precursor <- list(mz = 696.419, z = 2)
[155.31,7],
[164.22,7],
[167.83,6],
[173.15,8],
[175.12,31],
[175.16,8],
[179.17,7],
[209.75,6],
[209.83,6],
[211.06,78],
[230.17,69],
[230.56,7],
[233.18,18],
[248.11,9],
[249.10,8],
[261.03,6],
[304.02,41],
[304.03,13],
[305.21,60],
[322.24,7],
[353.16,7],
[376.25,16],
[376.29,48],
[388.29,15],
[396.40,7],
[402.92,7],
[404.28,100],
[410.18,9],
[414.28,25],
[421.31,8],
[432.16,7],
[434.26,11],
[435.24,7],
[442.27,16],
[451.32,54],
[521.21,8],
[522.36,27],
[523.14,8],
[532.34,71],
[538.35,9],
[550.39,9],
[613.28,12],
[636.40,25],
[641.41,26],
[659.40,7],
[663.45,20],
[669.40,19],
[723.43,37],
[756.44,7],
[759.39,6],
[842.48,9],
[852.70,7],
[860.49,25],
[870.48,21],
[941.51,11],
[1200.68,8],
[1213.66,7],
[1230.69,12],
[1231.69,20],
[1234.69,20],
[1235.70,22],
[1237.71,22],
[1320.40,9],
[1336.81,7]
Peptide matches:
1. (tmtpro)-VQHSNAK(tmtpro) - almost certain
Modifications: a TMTpro tag on the N-terminus and a TMTpro tag on K7; Theoretical neutral mass: 1390.8178 Da; Observed mass: 1390.823 Da; Residues whose order the peaks leave open: none
Ions assigned: 305.21 -> whole tag | 353.16 -> internal QHS | 376.29 -> a1 | 404.28 -> b1 | 410.18 -> internal HSNA | 451.32 -> y1 | 522.36 -> y2 | 532.34 -> b2 | 636.40 -> y3 | 641.41 -> a3 | 669.40 -> b3 | 723.43 -> y4 | 756.44 -> b4 | 842.48 -> y5-H2O | 860.49 -> y5 | 870.48 -> b5 | 941.51 -> b6

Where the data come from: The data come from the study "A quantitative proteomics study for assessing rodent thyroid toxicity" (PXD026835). Origin (species): Rattus norvegicus. For digestion, trypsin was used. Acquisition details: instrument Q Exactive HF, fragmentation HCD.